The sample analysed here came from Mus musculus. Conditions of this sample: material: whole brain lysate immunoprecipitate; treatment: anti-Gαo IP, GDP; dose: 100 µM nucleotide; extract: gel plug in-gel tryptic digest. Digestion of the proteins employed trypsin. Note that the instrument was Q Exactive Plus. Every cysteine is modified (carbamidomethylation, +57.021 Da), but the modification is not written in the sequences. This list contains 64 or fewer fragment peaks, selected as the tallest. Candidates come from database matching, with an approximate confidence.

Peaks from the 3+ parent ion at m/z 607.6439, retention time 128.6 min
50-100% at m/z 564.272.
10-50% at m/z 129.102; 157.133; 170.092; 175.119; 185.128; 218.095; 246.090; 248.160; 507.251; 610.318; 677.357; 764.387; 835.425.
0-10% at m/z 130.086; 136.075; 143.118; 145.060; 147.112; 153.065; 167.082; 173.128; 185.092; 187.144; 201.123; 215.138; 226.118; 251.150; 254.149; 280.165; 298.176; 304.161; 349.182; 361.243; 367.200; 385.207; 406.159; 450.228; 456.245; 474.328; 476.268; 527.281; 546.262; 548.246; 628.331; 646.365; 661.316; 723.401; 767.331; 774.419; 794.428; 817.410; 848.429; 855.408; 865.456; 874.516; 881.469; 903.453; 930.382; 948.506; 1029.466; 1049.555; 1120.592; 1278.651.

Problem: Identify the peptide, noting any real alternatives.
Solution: NMPSLSAATLASLGGTSSR
Chance of being right: 99%

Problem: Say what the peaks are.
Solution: y1 = 175.119, y3 = 349.182, y4 = 450.228, y5 = 507.251, y6 = 564.272, y7 = 677.357, y8 = 764.387, y9 = 835.425, y10 = 948.506, y11 = 1049.555, y12 = 1120.592, y14 = 1278.651, b2 = 246.090, y6-H2O = 546.262, y9-H2O = 817.410, b9-H2O = 855.408, a2 = 218.095, int. LA-CO = 157.133, int. PS-H2O = 167.082, int. SL-CO = 173.128, int. PS = 185.092, int. LA = 185.128, int. TL-CO = 187.144, int. SL = 201.123, int. TL = 215.138, int. PSL-H2O = 280.165, int. PSL = 298.176, int. PSLS = 385.207, int. PSLSA = 456.245, int. PSLSAA = 527.281

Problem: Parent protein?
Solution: Leucine-rich repeat flightless-interacting protein 1 (Lrrfip1, Q3UZ39), residues 67 to 85.

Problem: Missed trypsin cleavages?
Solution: Zero.